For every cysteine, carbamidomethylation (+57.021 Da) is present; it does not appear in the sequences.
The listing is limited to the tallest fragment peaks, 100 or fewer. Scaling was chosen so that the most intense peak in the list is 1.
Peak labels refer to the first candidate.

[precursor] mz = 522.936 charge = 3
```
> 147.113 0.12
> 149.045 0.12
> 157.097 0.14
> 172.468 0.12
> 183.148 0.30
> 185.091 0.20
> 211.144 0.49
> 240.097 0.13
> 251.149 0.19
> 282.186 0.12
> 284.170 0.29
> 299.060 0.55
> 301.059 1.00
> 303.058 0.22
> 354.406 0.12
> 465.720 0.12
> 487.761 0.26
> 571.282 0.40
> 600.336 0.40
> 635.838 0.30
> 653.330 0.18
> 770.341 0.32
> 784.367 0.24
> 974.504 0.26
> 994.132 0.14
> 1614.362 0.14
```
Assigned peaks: 147.113: y1 +K | 284.170: y2 +H | 571.282: y5 +ESA | 251.149: b2 +IH | 770.341: b6
Putative IDs:
  IHQFDELIESAHK: highly likely
Chemical formula: C70H107N19O22
Backbone bonds with an ion: 5 of 12
Source protein: Glycine cleavage system P protein (gldc-1, Q21962)
Position in protein: 240-252
Taxon: Caenorhabditis elegans
Order not fixed by the main ion series: I1-H2, Q3-E6, E9-A11

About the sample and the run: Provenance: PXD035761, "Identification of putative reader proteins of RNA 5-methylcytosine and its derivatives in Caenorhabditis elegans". The sample material stems from Caenorhabditis elegans. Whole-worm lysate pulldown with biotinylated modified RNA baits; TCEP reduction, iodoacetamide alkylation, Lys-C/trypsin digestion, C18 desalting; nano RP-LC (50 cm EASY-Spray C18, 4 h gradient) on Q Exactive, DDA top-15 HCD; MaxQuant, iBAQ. Sample details: material: whole worm lysate, RNA bait pulldown; time: gravid adult; medium: NGM plates with E. coli HB101. Digestion was done with trypsin. The mass spectrometer used for acquisition was Q Exactive. Fragment m/z values are singly charged equivalents where a charge could be assigned, and as recorded otherwise.